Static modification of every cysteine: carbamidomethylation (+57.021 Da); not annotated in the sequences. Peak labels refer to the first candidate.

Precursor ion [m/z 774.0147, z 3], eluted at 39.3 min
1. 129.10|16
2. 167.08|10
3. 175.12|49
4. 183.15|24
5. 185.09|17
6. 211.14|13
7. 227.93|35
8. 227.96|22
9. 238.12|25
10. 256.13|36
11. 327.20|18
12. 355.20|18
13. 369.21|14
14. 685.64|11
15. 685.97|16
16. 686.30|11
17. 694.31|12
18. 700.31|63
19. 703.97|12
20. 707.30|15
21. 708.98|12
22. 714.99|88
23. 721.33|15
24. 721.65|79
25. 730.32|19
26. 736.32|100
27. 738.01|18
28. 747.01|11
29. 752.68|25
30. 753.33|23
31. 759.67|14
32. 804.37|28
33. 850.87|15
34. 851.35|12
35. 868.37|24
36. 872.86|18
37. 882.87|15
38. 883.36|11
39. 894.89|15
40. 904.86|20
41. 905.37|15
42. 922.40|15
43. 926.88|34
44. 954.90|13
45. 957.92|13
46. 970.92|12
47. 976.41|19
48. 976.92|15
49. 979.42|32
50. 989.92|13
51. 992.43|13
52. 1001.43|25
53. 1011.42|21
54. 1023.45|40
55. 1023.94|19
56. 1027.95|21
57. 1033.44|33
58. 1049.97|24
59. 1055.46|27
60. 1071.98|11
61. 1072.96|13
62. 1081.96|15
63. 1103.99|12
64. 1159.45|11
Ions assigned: 175.12 is y1, 721.33 is y6, 868.37 is y7, 926.88 is y16++, 976.41 is y17++, 1055.46 is y19++, 703.97 is y19+++, 1103.99 is y20++, 736.32 is y20+++, 211.14 is b2, 369.21 is b4, 804.37 is y7-CH4SO, 851.35 is y7-NH3, 894.89 is y16-CH4SO++, 1023.45 is y19-CH4SO++, 1071.98 is y20-CH4SO++, 183.15 is a2, 752.68 is p-CH4SO+++
Candidates:
* IPSAVGYQPTLATDM[Oxidation]GTMQER + a calcium ion in place of two protons (+37.947 Da) (site open), 0.30
Measured neutral mass: 2319.022 Da

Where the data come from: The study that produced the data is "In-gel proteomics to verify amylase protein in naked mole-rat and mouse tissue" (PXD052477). Species in the dataset: Mus musculus and Heterocephalus glaber. Experimental condition: extract: in-gel tryptic digest. The digesting enzyme was trypsin. Precursors were fragmented using HCD; instrument: Orbitrap Exploris 480.